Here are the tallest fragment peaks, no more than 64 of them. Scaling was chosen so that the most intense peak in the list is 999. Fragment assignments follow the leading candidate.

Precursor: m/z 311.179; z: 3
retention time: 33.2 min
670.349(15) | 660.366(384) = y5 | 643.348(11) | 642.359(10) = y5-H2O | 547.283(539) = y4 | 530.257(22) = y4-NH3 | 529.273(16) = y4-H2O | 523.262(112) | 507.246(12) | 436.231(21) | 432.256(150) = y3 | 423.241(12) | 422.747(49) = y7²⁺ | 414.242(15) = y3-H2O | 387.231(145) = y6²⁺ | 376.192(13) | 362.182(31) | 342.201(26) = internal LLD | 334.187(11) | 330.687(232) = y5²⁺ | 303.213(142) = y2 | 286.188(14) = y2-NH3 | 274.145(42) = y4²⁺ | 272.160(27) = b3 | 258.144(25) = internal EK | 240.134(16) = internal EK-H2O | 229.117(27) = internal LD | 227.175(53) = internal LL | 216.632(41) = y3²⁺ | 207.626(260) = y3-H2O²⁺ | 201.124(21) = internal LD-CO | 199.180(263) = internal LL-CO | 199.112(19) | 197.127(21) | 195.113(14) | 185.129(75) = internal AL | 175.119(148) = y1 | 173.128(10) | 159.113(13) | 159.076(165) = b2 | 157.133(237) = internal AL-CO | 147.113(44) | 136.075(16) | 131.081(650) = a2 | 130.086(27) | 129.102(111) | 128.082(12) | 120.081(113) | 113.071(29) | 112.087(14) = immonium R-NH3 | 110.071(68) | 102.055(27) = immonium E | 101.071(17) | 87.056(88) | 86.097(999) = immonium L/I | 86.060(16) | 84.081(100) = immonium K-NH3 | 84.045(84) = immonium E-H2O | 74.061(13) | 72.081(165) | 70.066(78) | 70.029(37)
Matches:
  SALLDEKR (99%)
PTMs: none; Calculated mass: 930.5134 Da; Intensity explained: 81%

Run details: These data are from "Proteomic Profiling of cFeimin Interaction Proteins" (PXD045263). Source species: Homo sapiens. Sample conditions: strain: HSkMC; material: skeletal muscle cells; genotype: overexpression of Flag-tagged cFeimin; treatment: adenoviral infection; bait Flag-cFeimin; time: 48 h differentiation; extract: anti-Flag (DYKDDDK) agarose pull-down; fraction: gel region 75-150 kDa. Enzyme used for proteolysis: trypsin. Fragmentation: HCD; instrument: Orbitrap Fusion.